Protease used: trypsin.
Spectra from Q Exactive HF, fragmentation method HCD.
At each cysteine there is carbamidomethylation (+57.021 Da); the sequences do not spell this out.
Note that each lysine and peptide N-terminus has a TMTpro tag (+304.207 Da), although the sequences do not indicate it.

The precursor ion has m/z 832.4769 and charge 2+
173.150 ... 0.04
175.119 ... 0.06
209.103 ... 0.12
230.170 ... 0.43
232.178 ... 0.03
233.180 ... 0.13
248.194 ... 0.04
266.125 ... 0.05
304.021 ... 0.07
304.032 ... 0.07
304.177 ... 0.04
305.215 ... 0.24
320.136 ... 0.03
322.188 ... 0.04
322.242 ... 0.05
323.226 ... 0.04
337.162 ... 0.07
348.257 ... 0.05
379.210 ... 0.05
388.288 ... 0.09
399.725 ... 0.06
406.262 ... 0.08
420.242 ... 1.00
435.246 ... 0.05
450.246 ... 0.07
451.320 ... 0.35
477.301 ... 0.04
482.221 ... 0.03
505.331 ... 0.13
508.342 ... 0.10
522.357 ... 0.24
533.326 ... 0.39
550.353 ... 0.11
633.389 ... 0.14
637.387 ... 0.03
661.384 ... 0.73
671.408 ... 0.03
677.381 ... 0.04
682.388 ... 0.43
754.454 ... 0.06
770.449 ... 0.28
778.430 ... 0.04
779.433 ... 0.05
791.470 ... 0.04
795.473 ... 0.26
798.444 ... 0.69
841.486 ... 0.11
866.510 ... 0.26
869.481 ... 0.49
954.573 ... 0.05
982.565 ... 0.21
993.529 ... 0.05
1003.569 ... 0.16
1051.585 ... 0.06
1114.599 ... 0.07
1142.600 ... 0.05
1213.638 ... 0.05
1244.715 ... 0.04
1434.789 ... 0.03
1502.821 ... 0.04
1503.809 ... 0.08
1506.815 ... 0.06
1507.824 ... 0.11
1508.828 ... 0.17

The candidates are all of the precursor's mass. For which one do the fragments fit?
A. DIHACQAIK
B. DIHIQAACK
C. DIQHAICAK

Choose C, DIQHAICAK. The b and y ions that match come to 5 for A, 7 for B and 17 for C.

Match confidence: 99%
Fragment annotation: 209.103 internal HA; 266.125 internal QH; 305.215 cleaved tag; 322.188 internal HAI; 337.162 internal QHA; 379.210 internal IQH; 399.725 b4 2+; 420.242 b1; 435.246 b5 2+; 450.246 internal IQHA; 451.320 y1; 482.221 internal HAIC; 505.331 a2; 522.357 y2; 533.326 b2; 633.389 a3; 661.384 b3; 682.388 y3; 770.449 a4; 795.473 y4; 798.444 b4; 841.486 a5; 866.510 y5; 869.481 b5; 954.573 a6; 982.565 b6; 1003.569 y6; 1114.599 y7-NH3; 1142.600 b7; 1213.638 b8; 1244.715 y8